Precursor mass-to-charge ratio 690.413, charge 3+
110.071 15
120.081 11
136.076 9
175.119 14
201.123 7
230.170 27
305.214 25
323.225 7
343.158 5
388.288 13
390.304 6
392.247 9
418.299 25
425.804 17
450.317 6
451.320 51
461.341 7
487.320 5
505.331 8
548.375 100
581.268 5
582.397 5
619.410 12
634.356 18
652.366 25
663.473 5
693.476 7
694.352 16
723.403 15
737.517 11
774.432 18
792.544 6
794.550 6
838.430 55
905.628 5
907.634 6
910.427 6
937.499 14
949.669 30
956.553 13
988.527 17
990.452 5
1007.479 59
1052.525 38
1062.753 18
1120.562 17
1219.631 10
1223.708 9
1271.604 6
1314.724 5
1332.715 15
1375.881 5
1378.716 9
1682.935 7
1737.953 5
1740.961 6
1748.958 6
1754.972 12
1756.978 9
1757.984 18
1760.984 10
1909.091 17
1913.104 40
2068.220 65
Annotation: y(1) 175.12, y(5) 581.27, y(6) 694.35, y(8) 910.43, y(9) 1007.48, y(10) 1120.56, y(11) 1219.63, y(12) 1332.72, b(1) 737.52, b(2)(2+) 425.80, b(3) 949.67, b(4) 1062.75, b(7) 1375.88, y(9)-NH3 990.45, imm Y 136.08, tag ion 305.21
Likeliest peptide: [TMTpro]-K[TMTpro]LVIPSELGYGER, probability 0.99
Intensity explained: 25% | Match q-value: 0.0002 | Taxon: Mus musculus | Residues the ladder does not order: S6-E7, G9-E12
Likely interfering peptide: [TMTpro]-ISM[Oxidation]ADVDLNVAAPK[TMTpro] (3+, m/z 690.06): y(1) 451.32, b(2) 505.33, y(2) 548.38, y(3) 619.41, b(3) 652.37, b(4) 723.40, b(5) 838.43, b(6) 937.50, b(7) 1052.53, b(10) 1378.72

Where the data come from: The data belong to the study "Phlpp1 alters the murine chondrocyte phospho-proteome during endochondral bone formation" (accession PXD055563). In terms of species, the sample is from Mus musculus. The sample: material: chondrocytes; extract: total protein (unenriched); fraction: 04. Cleaved with trypsin. The experiment used Orbitrap Fusion Lumos as its mass spectrometer.